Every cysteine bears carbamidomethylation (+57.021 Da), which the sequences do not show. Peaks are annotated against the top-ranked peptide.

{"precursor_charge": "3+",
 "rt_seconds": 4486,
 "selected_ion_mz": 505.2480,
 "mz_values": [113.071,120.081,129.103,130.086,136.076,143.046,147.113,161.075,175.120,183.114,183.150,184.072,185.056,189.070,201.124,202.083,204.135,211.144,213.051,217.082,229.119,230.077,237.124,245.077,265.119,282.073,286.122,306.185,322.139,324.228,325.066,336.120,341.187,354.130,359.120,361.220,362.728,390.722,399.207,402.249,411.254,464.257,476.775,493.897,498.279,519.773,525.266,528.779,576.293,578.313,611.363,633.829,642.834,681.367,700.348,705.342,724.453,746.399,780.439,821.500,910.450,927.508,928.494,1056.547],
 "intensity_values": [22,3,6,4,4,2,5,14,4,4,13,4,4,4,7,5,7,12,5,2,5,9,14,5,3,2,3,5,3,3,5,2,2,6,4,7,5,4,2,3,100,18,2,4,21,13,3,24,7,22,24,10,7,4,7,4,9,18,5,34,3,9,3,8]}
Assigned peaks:
120.081 imm(F)
129.103 y1-18
130.086 y1-17
136.076 imm(Y)
147.113 y1
202.083 a2
204.135 y2
213.051 b2-17
230.077 b2
322.139 int. TGY
341.187 y6^2
359.120 b3
390.722 y7^2
464.257 y8^2
519.773 y9-18^2
525.266 y5
528.779 y9^2
578.313 y10^2
633.829 y11-18^2
642.834 y11^2
681.367 y6
700.348 y12^2
780.439 y7
927.508 y8
1056.547 y9
Matches:
#1 NDEVEFVRTGYGK 99%
Modifications: none
Chemical formula: C66H100N18O23
Calculated monoisotopic mass: 1512.7209 Da
Matched intensity: 32%
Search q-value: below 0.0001
From protein: Uricase (Uox, P25688)
Location: 11-23
Organism: Mus musculus
Precursor neutral mass: 1512.722 Da
Residues whose order the peaks leave open: T9-Y11

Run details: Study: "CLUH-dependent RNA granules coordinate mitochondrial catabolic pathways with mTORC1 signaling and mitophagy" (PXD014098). Sample organism: Mus musculus. Experimental condition: material: primary hepatocytes; genotype: liver-specific Cluh knockout. The protease used was trypsin. Instrument = Q Exactive; fragmentation = HCD.